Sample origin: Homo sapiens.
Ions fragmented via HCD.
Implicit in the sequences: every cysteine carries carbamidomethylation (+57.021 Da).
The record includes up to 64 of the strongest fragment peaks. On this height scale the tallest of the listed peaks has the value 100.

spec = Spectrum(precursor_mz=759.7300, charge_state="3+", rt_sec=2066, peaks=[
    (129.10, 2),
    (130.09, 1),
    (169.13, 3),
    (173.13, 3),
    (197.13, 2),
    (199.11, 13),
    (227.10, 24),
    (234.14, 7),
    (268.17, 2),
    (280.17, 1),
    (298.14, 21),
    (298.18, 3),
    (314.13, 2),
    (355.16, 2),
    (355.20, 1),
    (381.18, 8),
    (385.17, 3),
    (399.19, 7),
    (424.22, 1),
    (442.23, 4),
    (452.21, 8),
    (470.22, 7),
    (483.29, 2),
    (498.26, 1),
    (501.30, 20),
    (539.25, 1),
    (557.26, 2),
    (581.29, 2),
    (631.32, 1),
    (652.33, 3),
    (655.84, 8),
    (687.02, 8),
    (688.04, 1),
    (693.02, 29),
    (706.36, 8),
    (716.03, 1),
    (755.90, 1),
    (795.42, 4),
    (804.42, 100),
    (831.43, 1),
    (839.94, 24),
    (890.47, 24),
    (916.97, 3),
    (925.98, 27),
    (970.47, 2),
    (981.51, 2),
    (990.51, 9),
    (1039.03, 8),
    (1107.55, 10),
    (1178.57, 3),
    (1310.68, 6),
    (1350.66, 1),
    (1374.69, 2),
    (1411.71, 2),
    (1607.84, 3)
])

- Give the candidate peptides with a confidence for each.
  LSPEATAPVTPSRPEGGEPGLSK 0.99

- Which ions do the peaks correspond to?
  y2 (234.14), y5 (501.30), y13++ (655.84), y14 (1411.71), y14++ (706.36), y15++ (755.90), y16 (1607.84), y16++ (804.42), y17++ (839.94), y18++ (890.47), y19++ (925.98), y20++ (990.51), y21++ (1039.03), y21+++ (693.02), b3 (298.18), b5 (498.26), y1-H2O (129.10), y1-NH3 (130.09), y5-H2O (483.29), y16-H2O++ (795.42), y17-NH3++ (831.43), y19-H2O++ (916.97), y20-H2O++ (981.51), b3-H2O (280.17), b6-H2O (581.29), b7-H2O (652.33), a2 (173.13), internal-PV-CO (169.13), internal-PV (197.13), internal-TP (199.11), internal-PE (227.10), internal-APV (268.17), internal-PEA (298.14), internal-SPE (314.13), internal-PGLS (355.20), internal-SPEA (385.17), internal-PEAT (399.19), internal-PEATA (470.22)